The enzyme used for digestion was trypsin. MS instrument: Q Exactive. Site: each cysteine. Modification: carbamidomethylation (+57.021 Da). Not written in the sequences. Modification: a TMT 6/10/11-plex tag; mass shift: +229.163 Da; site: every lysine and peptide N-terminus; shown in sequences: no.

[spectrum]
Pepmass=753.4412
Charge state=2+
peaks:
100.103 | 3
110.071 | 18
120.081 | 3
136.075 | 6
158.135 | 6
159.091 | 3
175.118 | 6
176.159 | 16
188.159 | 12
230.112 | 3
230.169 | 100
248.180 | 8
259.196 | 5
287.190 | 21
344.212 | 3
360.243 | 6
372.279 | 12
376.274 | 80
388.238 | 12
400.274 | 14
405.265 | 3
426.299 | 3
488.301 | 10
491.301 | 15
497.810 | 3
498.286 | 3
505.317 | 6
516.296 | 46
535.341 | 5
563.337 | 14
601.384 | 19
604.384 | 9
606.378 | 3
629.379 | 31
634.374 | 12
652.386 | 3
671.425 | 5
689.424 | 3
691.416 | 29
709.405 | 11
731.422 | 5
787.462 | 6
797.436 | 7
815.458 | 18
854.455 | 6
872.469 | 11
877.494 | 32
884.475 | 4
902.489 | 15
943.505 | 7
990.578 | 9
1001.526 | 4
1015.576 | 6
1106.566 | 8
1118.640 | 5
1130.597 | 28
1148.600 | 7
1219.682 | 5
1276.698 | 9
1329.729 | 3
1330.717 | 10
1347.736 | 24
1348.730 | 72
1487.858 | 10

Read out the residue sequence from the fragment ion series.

From precursor m/z 753.4412 and charge 2+, the neutral mass comes to 1504.868 Da.

y ions: C-terminus first, starting mass water plus a proton (19.018):
y1 376.274: +357.256 = K(+229.16)
y2 491.301: +115.027 = D
y3 604.384: +113.083 = L/I
y4 691.416: +87.032 = S
y5 877.494: +186.078 = W
y6 990.578: +113.084 = L/I
y7 1118.640: +128.062 = Q
y8 1219.682: +101.042 = T
Subtract the last y ion from the whole peptide (MH+): 286.19 = G with the terminal +229.16

Starting from a proton (1.007), the b series reads from the N-terminus:
b1 287.190: +286.183 = G with the terminal +229.16
b2 388.238: +101.048 = T
b3 516.296: +128.058 = Q
b4 629.379: +113.083 = L/I
b5 815.458: +186.079 = W
b6 902.489: +87.031 = S
b7 1015.576: +113.087 = L/I
b8 1130.597: +115.021 = D
Step from the last b ion to MH+ less water: 357.27 = K(+229.16)

This spectrum was matched to GTQIWSLDK, which has a computed mass of 1504.866 Da. The ladders do not distinguish L from I.

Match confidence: very strong
Assignments:
159.09: W immonium
230.11: internal TQ
230.17: tag ion
259.20: a1
287.19: b1
360.24: a2
376.27: y1
388.24: b2
488.30: a3
491.30: y2
498.29: b3-18
516.30: b3
601.38: a4
604.38: y3
629.38: b4
691.42: y4
787.46: a5
815.46: b5
877.49: y5
884.48: b6-18
902.49: b6
990.58: y6
1015.58: b7
1118.64: y7
1130.60: b8
1219.68: y8